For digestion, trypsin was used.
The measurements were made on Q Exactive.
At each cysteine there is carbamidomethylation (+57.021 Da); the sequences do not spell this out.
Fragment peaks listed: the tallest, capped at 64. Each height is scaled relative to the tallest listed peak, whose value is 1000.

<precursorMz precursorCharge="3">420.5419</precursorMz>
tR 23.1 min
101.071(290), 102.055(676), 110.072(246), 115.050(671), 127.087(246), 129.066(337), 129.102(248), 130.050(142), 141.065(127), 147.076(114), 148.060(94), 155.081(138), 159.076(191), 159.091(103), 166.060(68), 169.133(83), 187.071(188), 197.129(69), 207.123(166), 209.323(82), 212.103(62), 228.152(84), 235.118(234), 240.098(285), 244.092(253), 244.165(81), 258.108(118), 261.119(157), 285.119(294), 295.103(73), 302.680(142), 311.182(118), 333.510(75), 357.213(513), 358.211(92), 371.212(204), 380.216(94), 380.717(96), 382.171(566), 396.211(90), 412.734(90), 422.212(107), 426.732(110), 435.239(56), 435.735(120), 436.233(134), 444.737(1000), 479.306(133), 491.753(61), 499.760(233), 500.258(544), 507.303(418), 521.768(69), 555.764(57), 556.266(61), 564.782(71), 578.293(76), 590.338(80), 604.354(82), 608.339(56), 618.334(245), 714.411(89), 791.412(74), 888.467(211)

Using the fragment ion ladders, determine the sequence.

In neutral form, the 3+ precursor at m/z 420.5419 has a mass of 1258.604 Da.

y ions, from the C-terminus, starting at water plus a proton (19.018):
y1 148.060: +129.042 = E
y2 285.119: +137.059 = H
y3 382.171: +97.052 = P
y5 578.293: +196.122 = a gap, perhaps P + V
y7 791.412: +213.119 = a gap, perhaps G + R, or N + V
y8 888.467: +97.055 = P
From: last y ion; to: whole peptide (MH+); difference: 371.14 = a gap that this step does not resolve

b series, reading in from the N-terminus, initial value a proton (1.007):
b? 115.050: +114.043 = maybe N, or G + G
b? 244.092: +129.042 = E

The complement of y 888.467 lies 128.06 from b 244.092: Q

From these steps alone: [114.043]EQP[213.119][196.122]PHE.

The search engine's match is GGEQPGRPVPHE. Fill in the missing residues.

GG weighs 114.043, for the gap of 114.043.
GR weighs 213.123, for the gap of 213.119.
PV weighs 196.121, for the gap of 196.122.
Whole peptide: calculated 1258.605 Da, measured 1258.604.

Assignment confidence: high, 99%
What each peak is: 148.06 y_1, 285.12 y_2, 382.17 y_3, 578.29 y_5, 791.41 y_7, 396.21 y_7(2+), 888.47 y_8, 444.74 y_8(2+), 115.05 b_2, 244.09 b_3, 130.05 y_1-H2O, 435.74 y_8-H2O(2+), 499.76 y_9-H2O(2+), 500.26 y_9-NH3(2+), 311.18 int PGR, 507.30 int PGRPV, 604.35 int PGRPVP, 101.07 immonium Q, 102.06 immonium E, 110.07 immonium H